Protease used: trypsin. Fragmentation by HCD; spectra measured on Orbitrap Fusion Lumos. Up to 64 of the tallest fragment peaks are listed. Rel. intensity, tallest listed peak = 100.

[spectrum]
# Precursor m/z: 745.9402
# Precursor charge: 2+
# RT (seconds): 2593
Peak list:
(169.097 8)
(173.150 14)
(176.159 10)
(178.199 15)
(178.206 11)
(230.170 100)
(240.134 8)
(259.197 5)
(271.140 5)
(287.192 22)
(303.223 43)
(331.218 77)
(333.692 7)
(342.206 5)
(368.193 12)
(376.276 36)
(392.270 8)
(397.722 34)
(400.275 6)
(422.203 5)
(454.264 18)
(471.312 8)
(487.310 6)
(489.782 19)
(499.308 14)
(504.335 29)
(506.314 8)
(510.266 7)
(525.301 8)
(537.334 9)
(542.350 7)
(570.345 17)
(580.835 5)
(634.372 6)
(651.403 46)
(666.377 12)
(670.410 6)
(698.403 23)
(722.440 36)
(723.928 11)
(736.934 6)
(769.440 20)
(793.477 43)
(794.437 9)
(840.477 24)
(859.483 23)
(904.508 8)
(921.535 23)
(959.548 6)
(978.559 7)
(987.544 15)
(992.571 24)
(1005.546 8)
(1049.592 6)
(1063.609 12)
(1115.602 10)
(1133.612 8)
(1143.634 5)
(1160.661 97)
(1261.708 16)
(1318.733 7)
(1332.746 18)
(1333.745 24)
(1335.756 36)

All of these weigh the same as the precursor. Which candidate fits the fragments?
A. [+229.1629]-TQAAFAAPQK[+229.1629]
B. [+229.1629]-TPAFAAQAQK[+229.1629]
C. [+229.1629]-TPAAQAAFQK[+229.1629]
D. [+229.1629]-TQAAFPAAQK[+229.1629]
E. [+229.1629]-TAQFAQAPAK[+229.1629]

[+229.1629]-TPAAQAAFQK[+229.1629], candidate C.

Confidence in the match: 0.99
What each peak is: {"169.10": "PA internal", "230.17": "tag ion", "240.13": "PAA internal", "271.14": "AAQ internal", "303.22": "a1", "331.22": "b1", "368.19": "PAAQ internal", "376.28": "y1", "400.28": "a2", "471.31": "a3", "487.31": "y2-NH3", "499.31": "b3", "504.34": "y2", "510.27": "PAAQAA internal", "542.35": "a4", "570.35": "b4", "580.84": "y9²⁺", "634.37": "y3-NH3", "651.40": "y3", "670.41": "a5", "698.40": "b5", "722.44": "y4", "736.93": "parent-H2O²⁺", "769.44": "b6", "793.48": "y5", "840.48": "b7", "904.51": "y6-NH3", "921.54": "y6", "959.55": "a8", "987.54": "b8", "992.57": "y7", "1063.61": "y8", "1115.60": "b9", "1143.63": "y9-NH3", "1160.66": "y9"}